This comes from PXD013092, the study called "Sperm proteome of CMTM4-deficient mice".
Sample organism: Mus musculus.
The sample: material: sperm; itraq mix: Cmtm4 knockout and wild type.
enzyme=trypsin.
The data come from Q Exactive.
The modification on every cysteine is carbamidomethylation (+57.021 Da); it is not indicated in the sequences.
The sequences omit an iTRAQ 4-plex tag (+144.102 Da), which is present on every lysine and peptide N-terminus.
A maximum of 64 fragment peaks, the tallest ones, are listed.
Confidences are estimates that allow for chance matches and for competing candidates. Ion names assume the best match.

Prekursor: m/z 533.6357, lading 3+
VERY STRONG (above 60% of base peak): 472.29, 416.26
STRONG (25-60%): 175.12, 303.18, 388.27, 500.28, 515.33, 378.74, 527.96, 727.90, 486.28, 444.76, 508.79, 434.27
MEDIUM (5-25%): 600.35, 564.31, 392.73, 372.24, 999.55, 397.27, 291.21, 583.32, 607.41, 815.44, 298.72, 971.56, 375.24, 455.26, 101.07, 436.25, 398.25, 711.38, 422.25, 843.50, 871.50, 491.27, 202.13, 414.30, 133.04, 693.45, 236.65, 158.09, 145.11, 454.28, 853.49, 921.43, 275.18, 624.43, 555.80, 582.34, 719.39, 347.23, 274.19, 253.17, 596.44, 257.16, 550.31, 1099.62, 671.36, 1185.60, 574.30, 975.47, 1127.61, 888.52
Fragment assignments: imm Q (101.07), imm C(cam) (133.04), tag ion (145.11), y1-NH3+ (158.09), y1+ (175.12), y4++ (236.65), y2-NH3+ (257.16), y2+ (274.19), y3+ (375.24), b5++ (392.73), b2-NH3+ (397.27), b2+ (414.30), b6++ (436.25), y4-H2O+ (454.28), y4-NH3+ (455.26), y4+ (472.29), b7-H2O++ (491.27), b7++ (500.28), precursor-NH3+++ (527.96), b8-NH3++ (555.80), b8++ (564.31), y5-H2O+ (582.34), y5-NH3+ (583.32), a4+ (596.44), y5+ (600.35), b4-NH3+ (607.41), b4+ (624.43), y11++ (671.36), y6-NH3+ (711.38), y7+ (815.44), a6+ (843.50), b6-H2O+ (853.49), b6+ (871.50), a7+ (971.56), y8+ (975.47), b7+ (999.55), a8+ (1099.62), b8+ (1127.61), y10+ (1185.60)
Putative peptide: LRPLCSQQPTVR
Match confidence: 0.99
Mods: only the fixed ones; Share of listed intensity explained: 55%; Backbone bonds with an ion: 10 of 11; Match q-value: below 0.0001; Species: Mus musculus; Measured neutral mass: 1597.885 Da